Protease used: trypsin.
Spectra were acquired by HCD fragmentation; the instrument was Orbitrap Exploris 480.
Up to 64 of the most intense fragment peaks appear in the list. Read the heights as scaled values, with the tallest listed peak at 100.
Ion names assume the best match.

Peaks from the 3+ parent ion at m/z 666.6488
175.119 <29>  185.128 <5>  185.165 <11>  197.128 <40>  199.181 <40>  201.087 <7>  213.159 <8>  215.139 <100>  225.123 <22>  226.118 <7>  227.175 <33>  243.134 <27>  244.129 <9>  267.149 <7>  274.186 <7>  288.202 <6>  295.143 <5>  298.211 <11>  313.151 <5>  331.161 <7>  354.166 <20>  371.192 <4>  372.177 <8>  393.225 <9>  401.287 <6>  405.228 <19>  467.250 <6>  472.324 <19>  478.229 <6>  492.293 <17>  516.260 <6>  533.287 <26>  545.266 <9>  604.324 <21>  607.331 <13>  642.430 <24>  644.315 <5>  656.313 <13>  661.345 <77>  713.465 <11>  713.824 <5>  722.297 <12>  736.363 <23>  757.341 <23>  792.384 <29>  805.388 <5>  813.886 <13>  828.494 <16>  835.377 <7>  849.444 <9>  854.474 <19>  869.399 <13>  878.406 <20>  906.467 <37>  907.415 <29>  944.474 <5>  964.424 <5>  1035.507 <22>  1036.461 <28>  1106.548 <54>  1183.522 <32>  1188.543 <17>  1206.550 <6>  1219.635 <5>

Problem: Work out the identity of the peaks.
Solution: 215.139 is a2 | 661.345 is y6 | 1183.522 is y10 | 175.119 is y1 | 907.415 is y8 | 792.384 is y7 | 1036.461 is y9 | 243.134 is b2 | 533.287 is y4 | 757.341 is y13++ | 225.123 is b2-H2O | 604.324 is y5 | 878.406 is y15++ | 354.166 is b3-H2O | 405.228 is y3 | 1188.543 is b10-H2O | 656.313 is y11++ | 813.886 is y14++ | 869.399 is y15-H2O++ | 244.129 is internal-DK | 372.177 is b3 | 267.149 is y4++ | 274.186 is y2 | 331.161 is internal-SDK | 1206.550 is b10 | 516.260 is y4-NH3 | 467.250 is b4-H2O | 478.229 is internal-SDKF | 644.315 is y6-NH3 | 713.824 is y12++ | 944.474 is b8-H2O | 313.151 is internal-SDK-H2O

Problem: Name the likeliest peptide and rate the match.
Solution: EIELSDKFEN[Deamidated]MGAQMVR (confidence 99%)

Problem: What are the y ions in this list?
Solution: y1, y2, y3, y4, y5, y6, y7, y8, y9, y10, y11, y12, y13, y14 and y15.

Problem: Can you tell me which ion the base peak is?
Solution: The ion observed at m/z 215.139 is a2. It represents the first 2 residues (EI), charge 1+, minus CO.

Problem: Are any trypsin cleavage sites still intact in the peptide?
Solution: Total missed: 1 (after K7).

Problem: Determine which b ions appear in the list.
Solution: b2, b3 and b10.